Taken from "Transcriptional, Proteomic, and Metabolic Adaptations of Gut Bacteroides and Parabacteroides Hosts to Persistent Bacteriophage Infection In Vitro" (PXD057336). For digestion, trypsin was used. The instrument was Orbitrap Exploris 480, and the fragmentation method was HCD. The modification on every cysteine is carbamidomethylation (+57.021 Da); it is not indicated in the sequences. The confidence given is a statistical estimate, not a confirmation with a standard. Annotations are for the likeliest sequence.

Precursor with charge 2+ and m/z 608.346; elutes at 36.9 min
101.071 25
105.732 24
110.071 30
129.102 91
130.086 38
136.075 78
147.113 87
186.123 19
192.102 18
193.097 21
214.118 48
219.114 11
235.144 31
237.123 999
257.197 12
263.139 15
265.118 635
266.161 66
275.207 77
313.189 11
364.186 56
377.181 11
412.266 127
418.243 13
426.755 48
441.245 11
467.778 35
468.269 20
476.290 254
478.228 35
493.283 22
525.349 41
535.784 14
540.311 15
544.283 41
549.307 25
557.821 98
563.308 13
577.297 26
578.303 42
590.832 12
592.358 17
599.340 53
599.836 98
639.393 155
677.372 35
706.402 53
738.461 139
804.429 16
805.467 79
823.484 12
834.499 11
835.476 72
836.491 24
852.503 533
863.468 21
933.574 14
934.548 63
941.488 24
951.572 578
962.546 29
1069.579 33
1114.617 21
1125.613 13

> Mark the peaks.
147.113 y1 +K, 275.207 y2 +K, 412.266 y3 +H, 525.349 y4 +I, 639.393 y5 +N, 738.461 y6 +V, 852.503 y7 +N, 426.755 y7 2+, 951.572 y8 +V, 476.290 y8 2+, 557.821 y9 2+ +Y, 265.118 b2 +TY, 364.186 b3 +V, 478.228 b4 +N, 577.297 b5 +V, 804.429 b7 +NI, 941.488 b8 +H, 1069.579 b9 +K, 129.102 y1-H2O, 130.086 y1-NH3, 257.197 y2-H2O, 835.476 y7-NH3, 418.243 y7-NH3 2+, 934.548 y8-NH3, 467.778 y8-NH3 2+, 549.307 y9-NH3 2+, 237.123 a2, 599.340 precursor-H2O 2+, 599.836 precursor-NH3 2+, 186.123 VN-CO internal, 214.118 VN internal, 235.144 YV-CO internal, 263.139 YV internal, 266.161 HK internal, 313.189 VNV internal, 377.181 YVN internal, 441.245 NVNI internal, 493.283 NIHK internal, 110.071 imm H, 136.075 imm Y

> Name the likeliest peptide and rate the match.
TYVNVNIHKK, firm

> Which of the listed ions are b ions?
b2, b3, b4, b5, b7, b8 and b9.

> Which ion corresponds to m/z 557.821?
m/z 557.821 is y9 2+: the last 9 residues (YVNVNIHKK), charge 2+.

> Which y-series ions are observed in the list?
y1, y2, y3, y4, y5, y6, y7, y8 and y9.

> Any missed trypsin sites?
The chain stayed uncut after K9, which makes 1.